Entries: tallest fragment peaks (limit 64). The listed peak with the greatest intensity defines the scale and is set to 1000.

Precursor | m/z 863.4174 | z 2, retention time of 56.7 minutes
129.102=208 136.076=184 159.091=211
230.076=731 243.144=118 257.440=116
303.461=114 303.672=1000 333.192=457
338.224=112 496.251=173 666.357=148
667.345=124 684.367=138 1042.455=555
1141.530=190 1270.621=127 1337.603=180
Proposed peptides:
1. DNLNKVGMTEQYWK, probability 90%
Modified residues: none | Monoisotopic mass: 1724.8192 Da | Cleavages seen: 5 of 13 | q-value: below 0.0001 | Species: Streptococcus mutans | Measured neutral mass: 1724.820 Da
Peak assignments:
  230.08 b2
  1042.46 y8
  333.19 y2
  159.09 Imm-W
  129.10 y1-H2O
  1141.53 y9
  136.08 Imm-Y
  496.25 y3
  666.36 b6-H2O
  684.37 b6
  667.35 b6-NH3
  243.14 NK internal

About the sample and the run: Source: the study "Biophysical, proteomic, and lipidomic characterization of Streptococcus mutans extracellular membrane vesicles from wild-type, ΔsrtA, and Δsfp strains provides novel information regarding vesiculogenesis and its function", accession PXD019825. The sample analysed here came from Streptococcus mutans serotype C. Sample conditions: material: cytoplasmic membrane; medium: Terleckyj defined medium; genotype: wild type. The protease here was trypsin. Note that the instrument was Q Exactive HF.